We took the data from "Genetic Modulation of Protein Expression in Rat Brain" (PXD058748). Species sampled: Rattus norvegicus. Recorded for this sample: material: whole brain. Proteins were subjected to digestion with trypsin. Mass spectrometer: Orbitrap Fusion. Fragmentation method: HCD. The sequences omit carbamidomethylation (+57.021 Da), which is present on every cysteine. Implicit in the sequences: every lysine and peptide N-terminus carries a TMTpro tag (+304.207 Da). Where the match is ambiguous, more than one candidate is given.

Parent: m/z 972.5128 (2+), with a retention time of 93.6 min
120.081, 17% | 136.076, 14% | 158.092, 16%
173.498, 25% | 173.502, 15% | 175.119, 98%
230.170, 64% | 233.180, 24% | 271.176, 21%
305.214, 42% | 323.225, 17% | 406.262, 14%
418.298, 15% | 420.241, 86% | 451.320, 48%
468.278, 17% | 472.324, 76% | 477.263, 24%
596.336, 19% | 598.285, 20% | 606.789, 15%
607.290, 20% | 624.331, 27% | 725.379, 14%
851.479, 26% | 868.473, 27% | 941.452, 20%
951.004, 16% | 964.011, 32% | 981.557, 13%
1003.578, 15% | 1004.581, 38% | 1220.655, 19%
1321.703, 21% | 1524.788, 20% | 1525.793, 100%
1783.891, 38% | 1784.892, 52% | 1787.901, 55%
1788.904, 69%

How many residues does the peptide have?
The peptide has 15 residues.

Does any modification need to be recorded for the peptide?
No modifications to list.

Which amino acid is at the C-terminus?
The residue is arginine (R).

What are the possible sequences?
DGFTSESTTLEALLR
Probability: 0.99

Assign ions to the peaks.
immonium F: 120.081
y1-NH3: 158.092
y1: 175.119
y2-NH3: 271.176
cleaved tag: 305.214
b1: 420.241
y4: 472.324
b2: 477.263
a3: 596.336
b3: 624.331
b4: 725.379
b6: 941.452
p-NH3²⁺: 964.011
y9: 1003.578
y14: 1524.788